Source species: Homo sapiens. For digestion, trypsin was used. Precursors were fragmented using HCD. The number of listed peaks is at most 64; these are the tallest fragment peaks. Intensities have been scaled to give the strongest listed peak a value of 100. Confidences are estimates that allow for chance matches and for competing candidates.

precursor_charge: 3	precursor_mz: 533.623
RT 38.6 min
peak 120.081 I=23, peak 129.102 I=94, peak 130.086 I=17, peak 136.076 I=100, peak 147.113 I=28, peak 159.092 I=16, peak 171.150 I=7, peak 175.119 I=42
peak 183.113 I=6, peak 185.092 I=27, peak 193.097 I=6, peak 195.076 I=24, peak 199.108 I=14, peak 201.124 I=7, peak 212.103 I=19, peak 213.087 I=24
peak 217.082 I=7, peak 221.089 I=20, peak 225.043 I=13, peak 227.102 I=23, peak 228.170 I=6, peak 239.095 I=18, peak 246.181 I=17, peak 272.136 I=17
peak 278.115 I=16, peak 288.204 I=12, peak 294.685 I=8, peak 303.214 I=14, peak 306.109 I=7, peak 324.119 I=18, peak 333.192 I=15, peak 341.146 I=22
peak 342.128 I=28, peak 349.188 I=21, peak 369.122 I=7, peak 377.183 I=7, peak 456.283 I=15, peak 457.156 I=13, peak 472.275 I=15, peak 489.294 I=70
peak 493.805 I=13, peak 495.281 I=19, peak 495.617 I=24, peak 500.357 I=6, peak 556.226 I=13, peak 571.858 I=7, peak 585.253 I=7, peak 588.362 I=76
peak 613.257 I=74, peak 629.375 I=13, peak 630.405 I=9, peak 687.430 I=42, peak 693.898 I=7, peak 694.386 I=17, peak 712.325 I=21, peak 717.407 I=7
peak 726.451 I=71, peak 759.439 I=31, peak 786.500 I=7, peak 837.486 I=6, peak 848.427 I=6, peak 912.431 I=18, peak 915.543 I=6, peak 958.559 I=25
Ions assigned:
ion	m/z
y1 +R	175.119
y2 +K	303.214
y3 +W	489.294
y4 +V	588.362
y4^2	294.685
y5 +V	687.430
y6 +V	786.500
y7 +E	915.543
y9^2 +VK	571.858
y10^2 +D	629.375
y11^2 +E	693.898
y12^3 +P	495.281
b2 +DP	213.087
b3 +E	342.128
b4 +D	457.156
b5 +V	556.226
b8 +KEV	912.431
b2-H2O	195.076
b3-H2O	324.119
a2	185.092
int VKEV	456.283
Imm-W	159.092
y12^3 isotope	495.617
ID: DPEDVKEVVVWKR (0.99)
Chemical formula: C72H115N19O22
Calculated monoisotopic mass: 1597.8464 Da
Share of listed intensity explained: 38%
Backbone bonds with an ion: 12 of 12
From protein: Sorting nexin-15 (SNX15, Q9NRS6)
Location: 39-51
Measured neutral mass: 1597.847 Da
Order taken from the database: none